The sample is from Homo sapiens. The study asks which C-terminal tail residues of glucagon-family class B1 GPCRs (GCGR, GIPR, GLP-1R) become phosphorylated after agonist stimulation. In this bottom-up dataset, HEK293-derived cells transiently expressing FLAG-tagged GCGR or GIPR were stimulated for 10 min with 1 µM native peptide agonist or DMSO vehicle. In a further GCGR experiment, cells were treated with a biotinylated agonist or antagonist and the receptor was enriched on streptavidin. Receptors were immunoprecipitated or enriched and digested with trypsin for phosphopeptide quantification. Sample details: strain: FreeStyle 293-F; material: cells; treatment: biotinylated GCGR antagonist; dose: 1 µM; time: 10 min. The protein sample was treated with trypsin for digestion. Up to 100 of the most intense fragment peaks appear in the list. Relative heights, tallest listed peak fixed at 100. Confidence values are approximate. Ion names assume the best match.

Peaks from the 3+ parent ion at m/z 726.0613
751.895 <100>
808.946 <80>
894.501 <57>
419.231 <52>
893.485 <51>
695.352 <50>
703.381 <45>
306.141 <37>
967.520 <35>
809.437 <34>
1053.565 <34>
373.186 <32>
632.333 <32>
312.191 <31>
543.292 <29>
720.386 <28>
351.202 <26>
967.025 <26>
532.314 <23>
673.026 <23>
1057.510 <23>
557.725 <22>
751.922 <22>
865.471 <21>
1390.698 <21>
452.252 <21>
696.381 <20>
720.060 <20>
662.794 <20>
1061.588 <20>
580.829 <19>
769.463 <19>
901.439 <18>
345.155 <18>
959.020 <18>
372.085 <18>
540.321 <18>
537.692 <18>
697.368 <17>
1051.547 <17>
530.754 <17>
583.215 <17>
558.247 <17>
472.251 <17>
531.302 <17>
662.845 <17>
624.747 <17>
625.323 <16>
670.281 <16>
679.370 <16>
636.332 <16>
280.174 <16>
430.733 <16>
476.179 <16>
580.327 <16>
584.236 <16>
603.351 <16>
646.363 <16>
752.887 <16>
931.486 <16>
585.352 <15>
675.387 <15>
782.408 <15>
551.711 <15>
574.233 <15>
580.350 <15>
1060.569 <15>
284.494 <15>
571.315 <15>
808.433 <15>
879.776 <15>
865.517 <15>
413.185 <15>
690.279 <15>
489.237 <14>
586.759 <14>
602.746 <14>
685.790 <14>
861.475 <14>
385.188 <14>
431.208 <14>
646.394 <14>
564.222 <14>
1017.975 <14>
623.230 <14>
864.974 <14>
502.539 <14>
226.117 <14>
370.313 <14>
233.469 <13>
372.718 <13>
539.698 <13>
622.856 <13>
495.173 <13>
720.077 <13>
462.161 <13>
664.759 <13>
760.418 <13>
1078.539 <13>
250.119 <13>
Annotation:
* 351.202 = y3
* 452.252 = y4
* 430.733 = y7++
* 1060.569 = y9
* 580.327 = y10++
* 695.352 = y12++
* 751.895 = y13++
* 808.433 = y14++
* 864.974 = y15++
* 893.485 = y16++
* 967.025 = y17++
* 571.315 = y10-H2O++
* 226.117 = b3-H2O
* 373.186 = b4-H2O
* 543.292 = b6-H2O
* 769.463 = b8-H2O
* 720.060 = precursor-H2O+++
* 720.386 = precursor-NH3+++
* 419.231 = int(TFGL)
* 580.829 = y10++ M+1
* 865.471 = y15++ M+1
* 967.520 = y17++ M+1
Best candidate: AATFGLILDDVSLTH(+57.02)LTFGK [70%]